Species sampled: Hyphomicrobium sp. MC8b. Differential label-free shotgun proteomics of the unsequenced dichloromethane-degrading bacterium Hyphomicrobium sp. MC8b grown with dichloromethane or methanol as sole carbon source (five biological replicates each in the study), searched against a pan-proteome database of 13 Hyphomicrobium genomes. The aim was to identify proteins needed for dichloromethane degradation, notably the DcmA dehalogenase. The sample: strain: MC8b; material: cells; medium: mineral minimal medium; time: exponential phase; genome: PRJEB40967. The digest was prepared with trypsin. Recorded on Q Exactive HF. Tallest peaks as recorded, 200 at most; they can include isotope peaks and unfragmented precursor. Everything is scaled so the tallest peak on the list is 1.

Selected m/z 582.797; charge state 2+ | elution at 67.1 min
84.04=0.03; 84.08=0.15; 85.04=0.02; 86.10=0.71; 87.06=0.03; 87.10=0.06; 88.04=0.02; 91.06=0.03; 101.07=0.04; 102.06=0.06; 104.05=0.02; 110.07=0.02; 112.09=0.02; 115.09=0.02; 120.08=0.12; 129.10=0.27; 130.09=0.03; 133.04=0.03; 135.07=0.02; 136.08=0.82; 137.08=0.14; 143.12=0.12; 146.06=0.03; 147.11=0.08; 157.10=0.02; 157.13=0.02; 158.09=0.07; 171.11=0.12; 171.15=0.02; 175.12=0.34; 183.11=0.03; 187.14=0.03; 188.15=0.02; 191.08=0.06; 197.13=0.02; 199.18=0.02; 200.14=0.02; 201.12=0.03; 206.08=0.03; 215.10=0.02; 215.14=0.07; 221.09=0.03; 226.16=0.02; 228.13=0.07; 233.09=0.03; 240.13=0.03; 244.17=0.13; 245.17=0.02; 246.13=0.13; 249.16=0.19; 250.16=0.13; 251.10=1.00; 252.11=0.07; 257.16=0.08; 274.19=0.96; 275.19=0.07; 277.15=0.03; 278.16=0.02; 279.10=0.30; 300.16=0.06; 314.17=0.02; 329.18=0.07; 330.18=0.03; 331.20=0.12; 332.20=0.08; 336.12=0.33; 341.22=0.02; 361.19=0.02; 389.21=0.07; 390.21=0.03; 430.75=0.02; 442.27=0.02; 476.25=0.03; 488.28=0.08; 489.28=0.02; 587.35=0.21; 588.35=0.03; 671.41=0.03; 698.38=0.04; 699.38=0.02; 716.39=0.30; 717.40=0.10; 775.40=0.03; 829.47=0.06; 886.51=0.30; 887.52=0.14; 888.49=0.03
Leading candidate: DYGLEVVDVR
Confidence: 0.99
Other contenders: none
Formula: C51H81N13O18
Monoisotopic mass: 1163.5823 Da
Backbone bonds with an ion: 8 of 9
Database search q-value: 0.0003
Observed mass: 1163.579 Da
Order not fixed by the main ion series: D1-Y2
What each peak is: 84.04 imm(E-H2O) | 86.10 imm(L/I) | 87.10 imm(L/I) iso1 | 88.04 a1 | 102.06 imm(E) | 112.09 imm(R-NH3) | 136.08 imm(Y) | 137.08 imm(Y) iso1 | 143.12 internal-GL-CO | 158.09 y1-NH3 | 171.11 internal-GL | 175.12 y1 | 215.10 internal-VD | 221.09 internal-YG | 251.10 a2 | 252.11 a2 iso1 | 257.16 y2-NH3 | 274.19 y2 | 275.19 y2 iso1 | 279.10 b2 | 300.16 internal-GLE | 314.17 internal-VVD | 336.12 b3 | 389.21 y3 | 488.28 y4 | 587.35 y5 | 588.35 y5 iso1 | 698.38 y6-H2O | 699.38 y6-H2O iso1 | 716.39 y6 | 717.40 y6 iso1 | 829.47 y7 | 886.51 y8